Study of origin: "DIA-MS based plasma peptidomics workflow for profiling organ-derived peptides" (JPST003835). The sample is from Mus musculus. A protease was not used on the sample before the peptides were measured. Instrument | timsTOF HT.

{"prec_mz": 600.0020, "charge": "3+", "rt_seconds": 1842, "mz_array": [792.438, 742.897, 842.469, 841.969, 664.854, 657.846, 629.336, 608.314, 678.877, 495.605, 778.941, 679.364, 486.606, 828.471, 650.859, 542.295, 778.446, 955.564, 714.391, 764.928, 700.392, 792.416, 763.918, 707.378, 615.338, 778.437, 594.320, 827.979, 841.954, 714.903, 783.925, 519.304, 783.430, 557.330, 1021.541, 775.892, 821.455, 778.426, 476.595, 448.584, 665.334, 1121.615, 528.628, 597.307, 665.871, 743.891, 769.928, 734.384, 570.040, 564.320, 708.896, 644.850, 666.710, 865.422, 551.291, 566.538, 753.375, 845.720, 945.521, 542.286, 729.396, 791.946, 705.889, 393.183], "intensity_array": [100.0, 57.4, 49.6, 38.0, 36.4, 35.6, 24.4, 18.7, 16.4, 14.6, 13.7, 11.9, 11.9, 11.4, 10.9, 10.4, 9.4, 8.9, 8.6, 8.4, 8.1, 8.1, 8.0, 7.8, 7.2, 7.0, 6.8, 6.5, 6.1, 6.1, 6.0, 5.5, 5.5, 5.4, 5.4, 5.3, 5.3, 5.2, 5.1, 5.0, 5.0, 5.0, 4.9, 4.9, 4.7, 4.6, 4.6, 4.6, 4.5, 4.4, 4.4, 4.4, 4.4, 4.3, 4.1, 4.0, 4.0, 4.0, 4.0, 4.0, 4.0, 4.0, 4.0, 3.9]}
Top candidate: GVLSNAWHRVHVQVVP [very high]
Modifications: none; Precursor error: +2.4 ppm; Backbone bonds with an ion: 9 of 15; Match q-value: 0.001; Protein's organism: Mus musculus; Neutral mass: 1796.984 Da
Fragment assignments: 542.295 b6+, 594.320 precursor-NH3+++, 629.336 b11++, 678.877 b12++, 734.384 b13-NH3++, 742.897 b13++, 783.430 b14-H2O++, 783.925 b14-NH3++, 792.438 b14++, 821.455 y14++, 841.969 b15++, 842.469 b15++ iso1, 865.422 b8+, 1021.541 b9+